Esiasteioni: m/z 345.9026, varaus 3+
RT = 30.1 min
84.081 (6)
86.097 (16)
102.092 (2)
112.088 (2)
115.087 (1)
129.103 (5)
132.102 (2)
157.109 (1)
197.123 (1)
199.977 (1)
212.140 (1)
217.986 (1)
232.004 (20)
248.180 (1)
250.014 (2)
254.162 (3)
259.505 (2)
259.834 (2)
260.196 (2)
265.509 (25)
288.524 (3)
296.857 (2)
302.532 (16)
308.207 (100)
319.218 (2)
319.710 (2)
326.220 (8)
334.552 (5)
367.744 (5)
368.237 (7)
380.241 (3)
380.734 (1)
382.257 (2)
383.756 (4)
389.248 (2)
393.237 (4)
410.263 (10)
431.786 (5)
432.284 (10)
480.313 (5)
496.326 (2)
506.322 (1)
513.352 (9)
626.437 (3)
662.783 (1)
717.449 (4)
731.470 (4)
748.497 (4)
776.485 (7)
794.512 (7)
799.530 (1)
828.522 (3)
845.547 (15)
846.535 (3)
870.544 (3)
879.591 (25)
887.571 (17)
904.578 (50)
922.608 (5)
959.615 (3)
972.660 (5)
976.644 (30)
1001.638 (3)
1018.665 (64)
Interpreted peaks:
m/z 132.102: y1 +L
m/z 260.196: y2 +K
m/z 513.352: y4 +PR
m/z 626.437: y5 +L
m/z 879.591: y7 +PR
m/z 254.162: b2 +RP
m/z 410.263: b3 +R
m/z 496.326: y4-NH3
m/z 431.786: y7-NH3++
m/z 393.237: b3-NH3
m/z 197.123: b3-NH3++
m/z 506.322: b4-NH3
m/z 380.241: b6-NH3++
m/z 887.571: b7-NH3
m/z 382.257: int PRK
m/z 748.497: int PRLPRK
m/z 84.081: imm(K-NH3)
m/z 86.097: imm(L/I)
m/z 112.088: imm(R-NH3)
Leading candidate: RPRLPRKL
Confidence in the match: very high, 99%
Modifications: none
Calculated mass: 1034.6825 Da
Protein: INO80 complex subunit E (INO80E, Q8NBZ0)
Neutral mass: 1034.686 Da
Residues the ladder does not order: P5-R6

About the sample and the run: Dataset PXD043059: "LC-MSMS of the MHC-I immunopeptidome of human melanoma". The sample comes from Homo sapiens. The sample: extract: MHC class I immunoprecipitated peptides. The peptides under study were measured in the absence of a protease digestion step. Acquired on orbitrap.